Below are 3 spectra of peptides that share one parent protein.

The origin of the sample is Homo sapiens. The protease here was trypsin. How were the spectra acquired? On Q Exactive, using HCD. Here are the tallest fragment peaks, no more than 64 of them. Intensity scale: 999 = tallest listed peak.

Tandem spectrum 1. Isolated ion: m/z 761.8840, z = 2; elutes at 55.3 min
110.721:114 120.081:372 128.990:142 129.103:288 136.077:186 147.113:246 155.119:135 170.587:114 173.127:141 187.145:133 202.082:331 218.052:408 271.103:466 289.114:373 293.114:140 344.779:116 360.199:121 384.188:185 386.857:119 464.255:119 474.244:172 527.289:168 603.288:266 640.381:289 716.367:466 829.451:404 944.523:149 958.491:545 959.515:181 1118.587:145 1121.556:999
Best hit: SNSIYELLENGQR
Probability: 99%
Next best: none in contention
Labelled peaks:
110.721 114 ?
120.081 372 ?
128.990 142 ?
129.103 288 ?
136.077 186 immonium Y
147.113 246 ?
155.119 135 ?
170.587 114 ?
173.127 141 ?
187.145 133 ?
202.082 331 b2
218.052 408 ?
271.103 466 b3-H2O
289.114 373 b3
293.114 140 int(YE)
344.779 116 ?
360.199 121 y3
384.188 185 b4-H2O
386.857 119 ?
464.255 119 ?
474.244 172 y4
527.289 168 ?
603.288 266 y5
640.381 289 ?
716.367 466 y6
829.451 404 y7
944.523 149 ?
958.491 545 y8
959.515 181 ?
1118.587 145 ?
1121.556 999 y9

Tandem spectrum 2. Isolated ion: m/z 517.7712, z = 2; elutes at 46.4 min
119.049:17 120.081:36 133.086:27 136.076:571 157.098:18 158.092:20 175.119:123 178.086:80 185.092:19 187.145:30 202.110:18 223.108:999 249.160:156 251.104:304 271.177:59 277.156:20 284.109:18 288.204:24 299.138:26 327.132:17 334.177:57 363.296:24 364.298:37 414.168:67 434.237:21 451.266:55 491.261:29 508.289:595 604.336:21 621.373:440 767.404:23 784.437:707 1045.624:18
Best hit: SYYIGYLR
Probability: 99%
Next best: none in contention
Labelled peaks:
119.049 17 ?
120.081 36 ?
133.086 27 ?
136.076 571 immonium Y
157.098 18 ?
158.092 20 y1-NH3
175.119 123 y1
178.086 80 ?
185.092 19 ?
187.145 30 ?
202.110 18 ?
223.108 999 a2
249.160 156 int(YI-CO)
251.104 304 b2
271.177 59 y2-NH3
277.156 20 int(YI)
284.109 18 ?
288.204 24 y2
299.138 26 ?
327.132 17 ?
334.177 57 int(YIG)
363.296 24 ?
364.298 37 ?
414.168 67 b3
434.237 21 y3-NH3
451.266 55 y3
491.261 29 y4-NH3
508.289 595 y4
604.336 21 ?
621.373 440 y5
767.404 23 y6-NH3
784.437 707 y6
1045.624 18 ?

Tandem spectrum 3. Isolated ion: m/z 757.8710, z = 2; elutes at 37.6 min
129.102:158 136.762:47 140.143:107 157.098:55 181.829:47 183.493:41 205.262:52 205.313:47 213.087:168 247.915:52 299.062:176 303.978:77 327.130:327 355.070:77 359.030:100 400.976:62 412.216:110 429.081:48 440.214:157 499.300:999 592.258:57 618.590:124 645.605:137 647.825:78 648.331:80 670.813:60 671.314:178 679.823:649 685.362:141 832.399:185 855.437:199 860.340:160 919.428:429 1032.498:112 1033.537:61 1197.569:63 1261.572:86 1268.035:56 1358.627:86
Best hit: GVPDNLSM(ox)ADPNIR
Probability: 99%
Next best: none in contention
Labelled peaks:
129.102 158 a2
136.762 47 ?
140.143 107 ?
157.098 55 b2
181.829 47 ?
183.493 41 ?
205.262 52 ?
205.313 47 ?
213.087 168 int(PD)
247.915 52 ?
299.062 176 ?
303.978 77 ?
327.130 327 int(PDN)
355.070 77 ?
359.030 100 ?
400.976 62 ?
412.216 110 ?
429.081 48 ?
440.214 157 int(PDNL)
499.300 999 y4
592.258 57 ?
618.590 124 ?
645.605 137 ?
647.825 78 y12-CH4SO++
648.331 80 y12-CH4SO++ M+1
670.813 60 y12-H2O++
671.314 178 y12-NH3++
679.823 649 y12++
685.362 141 y6
832.399 185 y7
855.437 199 ?
860.340 160 ?
919.428 429 y8
1032.498 112 y9
1033.537 61 ?
1197.569 63 ?
1261.572 86 y11
1268.035 56 ?
1358.627 86 y12

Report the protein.
Stimulator of interferon genes protein (STING1, Q86WV6).

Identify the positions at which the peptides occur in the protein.
SYYIGYLR (162-169), GVPDNLSMADPNIR (207-220), SNSIYELLENGQR (241-253).

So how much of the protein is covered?
35 of the 379 residues, or 9%.